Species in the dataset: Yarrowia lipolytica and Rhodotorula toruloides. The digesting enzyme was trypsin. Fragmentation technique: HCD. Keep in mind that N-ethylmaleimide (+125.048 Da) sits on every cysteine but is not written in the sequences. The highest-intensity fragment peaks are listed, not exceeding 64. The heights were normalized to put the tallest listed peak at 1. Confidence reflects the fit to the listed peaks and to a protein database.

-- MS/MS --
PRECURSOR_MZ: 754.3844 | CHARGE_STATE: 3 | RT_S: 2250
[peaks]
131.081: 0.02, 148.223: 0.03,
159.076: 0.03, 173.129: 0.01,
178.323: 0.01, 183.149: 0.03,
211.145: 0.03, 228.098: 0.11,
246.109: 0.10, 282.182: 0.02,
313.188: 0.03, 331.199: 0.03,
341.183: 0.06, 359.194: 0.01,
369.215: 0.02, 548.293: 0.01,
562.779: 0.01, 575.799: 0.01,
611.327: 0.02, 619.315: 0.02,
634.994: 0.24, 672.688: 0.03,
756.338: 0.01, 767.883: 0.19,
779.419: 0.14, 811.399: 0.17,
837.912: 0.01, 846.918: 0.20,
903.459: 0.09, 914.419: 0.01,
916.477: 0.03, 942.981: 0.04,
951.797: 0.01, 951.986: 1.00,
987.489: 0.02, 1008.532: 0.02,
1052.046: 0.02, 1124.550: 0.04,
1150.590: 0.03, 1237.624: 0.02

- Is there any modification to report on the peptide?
  No, none.

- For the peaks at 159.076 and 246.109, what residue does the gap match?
  A residue mass of 87.032, that of serine (S), matches the observed gap of 87.033.

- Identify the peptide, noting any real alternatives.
  SASLPLASPAESPHHPAPNQPR
How sure: 0.99

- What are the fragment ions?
  a2 131.081, b2 159.076, int. LP-CO 183.149, int. LP 211.145, b3-H2O 228.098, b3 246.109, int. PLA 282.182, a4 331.199, b4-H2O 341.183, b4 359.194, int. ASLP 369.215, y10++ 575.799, y5 611.327, y11++ 619.315, y19+++ 672.688, y14++ 767.883, y7 779.419, y15++ 811.399, y16-H2O++ 837.912, y16++ 846.918, y17++ 903.459, y8 916.477, y18-H2O++ 942.981, y18++ 951.986, y19++ 1008.532, y20++ 1052.046, y10 1150.590, y11 1237.624